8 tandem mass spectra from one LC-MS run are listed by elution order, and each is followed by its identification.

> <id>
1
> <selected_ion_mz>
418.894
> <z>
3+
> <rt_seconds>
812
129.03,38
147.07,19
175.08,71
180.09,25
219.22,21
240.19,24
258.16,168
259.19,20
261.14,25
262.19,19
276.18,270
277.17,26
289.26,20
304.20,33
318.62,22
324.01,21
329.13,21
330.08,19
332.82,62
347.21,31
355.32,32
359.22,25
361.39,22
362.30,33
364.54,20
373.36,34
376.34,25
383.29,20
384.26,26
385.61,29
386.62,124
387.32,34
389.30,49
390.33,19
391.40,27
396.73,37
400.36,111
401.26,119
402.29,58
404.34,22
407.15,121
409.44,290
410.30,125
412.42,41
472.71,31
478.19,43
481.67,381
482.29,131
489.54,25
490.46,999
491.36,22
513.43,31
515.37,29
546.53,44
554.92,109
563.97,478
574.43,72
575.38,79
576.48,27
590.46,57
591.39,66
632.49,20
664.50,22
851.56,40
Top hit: KPTISHLSDEK
Probability: 0.99
PTMs: none | Bond coverage: 5 of 10
Marked peaks:
- 276.18: y2
- 478.19: y4
- 591.39: y5
- 515.37: y9^2+
- 563.97: y10^2+
- 664.50: b6
- 332.82: b6^2+
- 389.30: b7^2+
- 490.46: b9^2+
- 258.16: y2-18
- 481.67: b9-18^2+ or b9-17^2+
- 554.92: b10^2+ or y10-18^2+

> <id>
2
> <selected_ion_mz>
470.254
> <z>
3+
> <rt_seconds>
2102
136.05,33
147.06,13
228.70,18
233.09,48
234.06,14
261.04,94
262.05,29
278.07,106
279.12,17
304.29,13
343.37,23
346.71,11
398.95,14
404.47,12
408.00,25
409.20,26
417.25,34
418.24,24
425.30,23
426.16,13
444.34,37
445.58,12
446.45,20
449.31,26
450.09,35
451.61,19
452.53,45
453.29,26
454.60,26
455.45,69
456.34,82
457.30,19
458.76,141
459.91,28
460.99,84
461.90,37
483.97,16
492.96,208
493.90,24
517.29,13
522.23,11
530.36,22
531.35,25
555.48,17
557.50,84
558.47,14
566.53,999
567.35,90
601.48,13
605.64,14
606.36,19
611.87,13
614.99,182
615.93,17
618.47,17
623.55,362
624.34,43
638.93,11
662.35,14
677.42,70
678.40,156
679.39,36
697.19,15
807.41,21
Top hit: YNFPSDKTPIVK
Probability: 0.99
PTMs: none | Bond coverage: 7 of 11
Marked peaks:
- 456.34: y4
- 557.50: y5
- 343.37: y6^2+
- 444.34: y8^2+
- 492.96: y9^2+
- 566.53: y10^2+
- 623.55: y11^2+
- 278.07: b2
- 425.30: b3
- 261.04: b2-17
- 457.30: y4 iso1
- 558.47: y5 iso1

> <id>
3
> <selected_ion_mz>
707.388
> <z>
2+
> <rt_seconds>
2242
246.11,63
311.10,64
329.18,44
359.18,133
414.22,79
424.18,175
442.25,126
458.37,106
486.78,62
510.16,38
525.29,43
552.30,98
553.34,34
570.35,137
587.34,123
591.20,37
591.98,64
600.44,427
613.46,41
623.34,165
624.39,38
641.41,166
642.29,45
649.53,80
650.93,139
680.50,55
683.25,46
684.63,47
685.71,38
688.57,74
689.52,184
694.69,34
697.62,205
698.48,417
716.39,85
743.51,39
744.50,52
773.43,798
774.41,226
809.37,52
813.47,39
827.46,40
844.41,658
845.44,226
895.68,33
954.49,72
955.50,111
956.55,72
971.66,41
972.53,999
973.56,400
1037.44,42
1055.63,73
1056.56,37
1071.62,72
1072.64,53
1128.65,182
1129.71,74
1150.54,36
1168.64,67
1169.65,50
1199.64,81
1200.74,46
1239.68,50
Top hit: LTAGVQAGEEVIAR
Probability: 0.99
PTMs: none | Bond coverage: 13 of 13
Marked peaks:
- 246.11: y2
- 359.18: y3
- 458.37: y4
- 587.34: y5
- 716.39: y6
- 773.43: y7
- 844.41: y8
- 972.53: y9
- 486.78: y9^2+
- 1071.62: y10
- 1128.65: y11
- 1199.64: y12
- 600.44: y12^2+
- 650.93: y13^2+
- 442.25: b5
- 570.35: b6
- 641.41: b7
- 1055.63: b11
- 1168.64: b12
- 1239.68: b13
- 954.49: y9-18
- 955.50: y9-17
- 424.18: b5-18
- 552.30: b6-18
- 623.34: b7-18
- 680.50: b8-18
- 809.37: b9-18
- 1037.44: b11-18
- 1150.54: b12-18
- 613.46: a7
- 642.29: b7 iso1
- 774.41: y7 iso1
- 845.44: y8 iso1
- 973.56: y9 iso1
- 1056.56: b11 iso1
- 1072.64: y10 iso1
- 1129.71: y11 iso1
- 1169.65: b12 iso1
- 1200.74: y12 iso1

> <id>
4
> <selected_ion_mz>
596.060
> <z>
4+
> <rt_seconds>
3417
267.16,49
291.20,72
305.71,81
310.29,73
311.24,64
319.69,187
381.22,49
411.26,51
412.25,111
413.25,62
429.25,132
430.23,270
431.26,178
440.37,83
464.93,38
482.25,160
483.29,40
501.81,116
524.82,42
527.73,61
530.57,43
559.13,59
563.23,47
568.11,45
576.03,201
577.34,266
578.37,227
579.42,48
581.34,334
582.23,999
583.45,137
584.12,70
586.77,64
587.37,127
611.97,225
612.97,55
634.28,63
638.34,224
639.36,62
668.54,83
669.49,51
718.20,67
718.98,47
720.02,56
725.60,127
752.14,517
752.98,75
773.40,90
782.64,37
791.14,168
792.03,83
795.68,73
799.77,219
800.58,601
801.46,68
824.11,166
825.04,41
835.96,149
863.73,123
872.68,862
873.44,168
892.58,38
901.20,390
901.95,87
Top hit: RGPGGGVGPGSPVEM(+15.99)LADRLDLSK
Probability: 0.90
PTMs: oxidation on M15 | Bond coverage: 6 of 23
Marked peaks:
- 752.14: y13^2+
- 501.81: y13^3+
- 795.68: y14^2+
- 824.11: y15^2+
- 872.68: y16^2+
- 582.23: y16^3+
- 901.20: y17^2+
- 482.25: b6
- 581.34: b7
- 638.34: b8
- 319.69: b8^2+
- 440.37: b11^2+
- 483.29: b6 iso1
- 639.36: b8 iso1

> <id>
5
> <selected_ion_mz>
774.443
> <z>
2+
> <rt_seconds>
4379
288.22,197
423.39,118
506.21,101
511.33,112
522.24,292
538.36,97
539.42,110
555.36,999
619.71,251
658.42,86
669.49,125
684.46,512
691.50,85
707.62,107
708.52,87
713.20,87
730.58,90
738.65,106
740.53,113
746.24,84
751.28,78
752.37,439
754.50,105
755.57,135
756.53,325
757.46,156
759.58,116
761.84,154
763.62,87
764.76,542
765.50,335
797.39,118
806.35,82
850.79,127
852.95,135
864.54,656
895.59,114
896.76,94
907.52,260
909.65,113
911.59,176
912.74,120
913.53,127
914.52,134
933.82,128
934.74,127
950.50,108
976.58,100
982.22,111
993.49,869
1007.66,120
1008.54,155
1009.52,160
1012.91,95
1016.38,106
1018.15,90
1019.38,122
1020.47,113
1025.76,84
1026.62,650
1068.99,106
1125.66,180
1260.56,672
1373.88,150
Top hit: (-17.03)-QVVLVDNLEPAVIR
Probability: 0.99
PTMs: cyclisation to pyroglutamate on the N-terminus | Bond coverage: 9 of 13
Marked peaks:
- 288.22: y2
- 555.36: y5
- 684.46: y6
- 797.39: y7
- 911.59: y8
- 1026.62: y9
- 1125.66: y10
- 669.49: y12^2+
- 423.39: b4
- 522.24: b5
- 751.28: b7
- 864.54: b8
- 993.49: b9
- 1373.88: b13
- 538.36: y5-17
- 1008.54: y9-18
- 1009.52: y9-17
- 976.58: b9-17
- 765.50: p-18^2+
- 912.74: y8 iso1

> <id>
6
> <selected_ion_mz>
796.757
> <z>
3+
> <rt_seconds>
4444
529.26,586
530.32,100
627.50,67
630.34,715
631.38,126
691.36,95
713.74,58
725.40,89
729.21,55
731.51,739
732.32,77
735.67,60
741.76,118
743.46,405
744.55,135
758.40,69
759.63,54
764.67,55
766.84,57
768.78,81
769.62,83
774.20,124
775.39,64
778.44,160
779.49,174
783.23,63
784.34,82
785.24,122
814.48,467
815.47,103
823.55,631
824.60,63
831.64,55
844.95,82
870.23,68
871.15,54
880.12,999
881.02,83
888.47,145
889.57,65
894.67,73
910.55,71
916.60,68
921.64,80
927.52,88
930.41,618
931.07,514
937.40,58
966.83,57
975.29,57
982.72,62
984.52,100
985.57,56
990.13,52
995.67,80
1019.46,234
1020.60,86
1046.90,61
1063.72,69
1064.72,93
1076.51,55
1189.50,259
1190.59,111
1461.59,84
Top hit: LPGYADSALMGLSQGIAITPGISR
Probability: 0.90
PTMs: none | Bond coverage: 10 of 23
Marked peaks:
- 529.26: y5
- 630.34: y6
- 743.46: y7
- 814.48: y8
- 927.52: y9
- 984.52: y10
- 888.47: b9
- 1019.46: b10
- 1076.51: b11
- 1189.50: b12
- 1461.59: b15
- 731.51: b15^2+
- 823.55: b17^2+
- 880.12: b18^2+
- 930.41: b19^2+
- 725.40: y7-18
- 910.55: y9-17
- 921.64: b19-18^2+
- 530.32: y5 iso1
- 631.38: y6 iso1
- 744.55: y7 iso1
- 815.47: y8 iso1
- 889.57: b9 iso1
- 985.57: y10 iso1
- 1020.60: b10 iso1
- 1190.59: b12 iso1

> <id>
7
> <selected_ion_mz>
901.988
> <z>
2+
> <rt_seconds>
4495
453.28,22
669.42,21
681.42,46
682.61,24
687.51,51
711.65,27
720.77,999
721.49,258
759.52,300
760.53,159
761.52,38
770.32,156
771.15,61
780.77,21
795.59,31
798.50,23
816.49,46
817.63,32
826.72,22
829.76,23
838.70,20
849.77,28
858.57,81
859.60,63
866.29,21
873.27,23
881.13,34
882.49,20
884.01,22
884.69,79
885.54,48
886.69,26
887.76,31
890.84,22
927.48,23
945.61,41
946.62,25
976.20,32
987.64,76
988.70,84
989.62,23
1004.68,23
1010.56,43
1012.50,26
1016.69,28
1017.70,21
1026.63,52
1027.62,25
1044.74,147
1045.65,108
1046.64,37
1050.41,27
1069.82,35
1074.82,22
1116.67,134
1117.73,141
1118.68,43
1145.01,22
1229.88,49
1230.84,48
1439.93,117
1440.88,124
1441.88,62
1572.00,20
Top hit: TYVPLLEEVPMSLVGR
Probability: 0.99
PTMs: none | Bond coverage: 8 of 15
Marked peaks:
- 759.52: y7
- 858.57: y8
- 987.64: y9
- 1116.67: y10
- 1229.88: y11
- 1439.93: y13
- 720.77: y13^2+
- 770.32: y14^2+
- 687.51: b6
- 816.49: b7
- 945.61: b8
- 1044.74: b9
- 1572.00: b14
- 669.42: b6-18
- 798.50: b7-18
- 927.48: b8-18
- 1026.63: b9-18
- 1016.69: a9
- 760.53: y7 iso1
- 946.62: b8 iso1
- 1027.62: b9-18 iso1
- 1045.65: b9 iso1
- 1440.88: y13 iso1

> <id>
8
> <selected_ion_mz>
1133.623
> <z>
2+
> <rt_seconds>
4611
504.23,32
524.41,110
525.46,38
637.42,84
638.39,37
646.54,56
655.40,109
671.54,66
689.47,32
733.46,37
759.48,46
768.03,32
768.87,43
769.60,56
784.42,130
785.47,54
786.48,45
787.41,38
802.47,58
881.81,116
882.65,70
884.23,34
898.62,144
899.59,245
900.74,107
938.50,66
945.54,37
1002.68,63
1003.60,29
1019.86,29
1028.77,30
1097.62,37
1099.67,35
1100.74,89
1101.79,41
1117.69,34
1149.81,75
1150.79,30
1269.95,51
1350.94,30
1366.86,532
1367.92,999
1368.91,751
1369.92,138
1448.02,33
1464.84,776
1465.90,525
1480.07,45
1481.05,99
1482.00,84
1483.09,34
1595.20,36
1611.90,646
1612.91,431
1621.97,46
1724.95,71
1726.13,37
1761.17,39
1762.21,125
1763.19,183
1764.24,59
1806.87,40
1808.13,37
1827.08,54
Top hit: IDVLTIFPSMFGSVLGESIIK
Probability: 0.99
PTMs: none | Bond coverage: 11 of 20
Marked peaks:
- 646.54: y6
- 759.48: y7
- 945.54: y9
- 1002.68: y10
- 1149.81: y11
- 1367.92: y13
- 1464.84: y14
- 1611.90: y15
- 1724.95: y16
- 1019.86: y19^2+
- 655.40: b6
- 802.47: b7
- 899.59: b8
- 1117.69: b10
- 1806.87: b17
- 1808.13: y17-18
- 524.41: b5-18
- 637.42: b6-18
- 784.42: b7-18
- 1099.67: b10-18
- 525.46: b5-18 iso1
- 900.74: b8 iso1
- 1003.60: y10 iso1
- 1150.79: y11 iso1
- 1368.91: y13 iso1
- 1465.90: y14 iso1
- 1612.91: y15 iso1
- 1726.13: y16 iso1

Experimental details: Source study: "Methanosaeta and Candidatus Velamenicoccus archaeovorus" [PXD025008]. The sample: run type: fraction series; organism: Methanosaeta and Candidatus Velamenicoccus archaeovorus (enrichment culture); material: cells; medium: methanogenic medium with limonene as carbon source; extract: 10 000 S pellet (10kS cells); fraction: gel slice 10. Proteins were subjected to digestion with trypsin. Instrument = LTQ Orbitrap Velos; fragmentation = CID. Fragments were measured at unit resolution, so match them within 0.5 m/z.